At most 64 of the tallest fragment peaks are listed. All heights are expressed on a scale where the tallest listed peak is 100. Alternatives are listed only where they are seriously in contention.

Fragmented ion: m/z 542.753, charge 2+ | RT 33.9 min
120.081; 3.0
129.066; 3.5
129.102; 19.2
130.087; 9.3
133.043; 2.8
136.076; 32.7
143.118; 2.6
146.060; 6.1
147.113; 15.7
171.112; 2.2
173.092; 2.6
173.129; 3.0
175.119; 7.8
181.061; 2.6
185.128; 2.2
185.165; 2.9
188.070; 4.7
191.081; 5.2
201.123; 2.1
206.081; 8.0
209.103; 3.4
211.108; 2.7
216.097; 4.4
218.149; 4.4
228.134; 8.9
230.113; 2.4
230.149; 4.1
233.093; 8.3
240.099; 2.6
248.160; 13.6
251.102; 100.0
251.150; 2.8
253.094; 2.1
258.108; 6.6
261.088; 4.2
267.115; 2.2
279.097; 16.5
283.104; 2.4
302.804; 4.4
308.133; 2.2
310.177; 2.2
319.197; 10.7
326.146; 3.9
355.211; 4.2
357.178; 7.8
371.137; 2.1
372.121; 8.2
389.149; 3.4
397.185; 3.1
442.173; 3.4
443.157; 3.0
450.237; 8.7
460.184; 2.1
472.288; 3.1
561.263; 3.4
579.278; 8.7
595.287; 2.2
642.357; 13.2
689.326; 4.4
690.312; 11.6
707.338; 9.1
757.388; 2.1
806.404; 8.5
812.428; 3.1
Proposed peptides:
#1 DYVQEMATK (confidence 0.99)
Explained intensity: 67%; Bond coverage: 7 of 8; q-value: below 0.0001; Source protein: Leucine--tRNA ligase (leuS, B4EV14); Organism: Proteus mirabilis; Observed mass: 1083.491 Da; Order not fixed by the main ion series: D1-Y2
Assigned peaks:
129.102 → y1-H2O
130.087 → y1-NH3
136.076 → Imm-Y
147.113 → y1
173.092 → internal AT
228.134 → internal VQ
230.113 → internal QE-CO
230.149 → y2-H2O
240.099 → internal QE-H2O
248.160 → y2
251.102 → a2
258.108 → internal QE
261.088 → b2-H2O
279.097 → b2
319.197 → y3
357.178 → internal VQE
371.137 → internal QEM-H2O
389.149 → internal QEM
450.237 → y4
460.184 → internal QEMA
579.278 → y5
689.326 → y6-H2O
690.312 → y6-NH3
707.338 → y6
806.404 → y7

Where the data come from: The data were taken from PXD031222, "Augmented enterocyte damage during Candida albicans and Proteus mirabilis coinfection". Species listed for the study: Candida albicans and Proteus mirabilis HI4320. Conditions of this sample: strain: HI4320; medium: KBM cell culture medium; treatment: none (unconditioned medium); time: 5 h. The proteins had been digested by trypsin. Mass spectrometer: Q Exactive HF.